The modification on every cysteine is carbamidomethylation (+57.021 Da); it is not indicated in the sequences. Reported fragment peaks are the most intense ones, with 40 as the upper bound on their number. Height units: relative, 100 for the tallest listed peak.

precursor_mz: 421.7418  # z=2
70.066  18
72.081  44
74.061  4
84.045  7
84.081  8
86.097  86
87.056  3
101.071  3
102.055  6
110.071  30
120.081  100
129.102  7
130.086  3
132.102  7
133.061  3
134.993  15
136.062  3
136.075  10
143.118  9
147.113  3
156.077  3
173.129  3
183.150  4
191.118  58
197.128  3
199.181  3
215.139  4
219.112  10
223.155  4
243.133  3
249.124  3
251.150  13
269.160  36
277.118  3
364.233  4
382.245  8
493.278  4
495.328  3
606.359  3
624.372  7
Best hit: AFEILHL
Probability correct: 98%
Elemental formula: C41H63N9O10
Calculated monoisotopic mass: 841.4698 Da
Bond coverage: 5 of 6
Termini: one end was not made by the enzyme
Stretches of unproven order: A1-F2
Peak identities: imm(E-H2O) 84.045, imm(L/I) 86.097, imm(E) 102.055, imm(H) 110.071, imm(F) 120.081, y1 132.102, a2 191.118, internal-EI-CO 215.139, b2 219.112, internal-EI 243.133, internal-FE-CO 249.124, y2-H2O 251.150, y2 269.160, internal-FE 277.118, y3-H2O 364.233, y3 382.245, internal-EILH 493.278, y4 495.328, y5-H2O 606.359, y5 624.372

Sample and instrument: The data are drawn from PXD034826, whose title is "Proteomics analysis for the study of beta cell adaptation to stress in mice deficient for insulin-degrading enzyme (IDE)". Taxonomy: Mus musculus. Conditions of this sample: strain: NOD; material: pancreatic islets. Digestion protease: trypsin. Mass spectrometer: timsTOF. Fragment peaks have been charge-reduced to 1+ wherever their charge could be determined.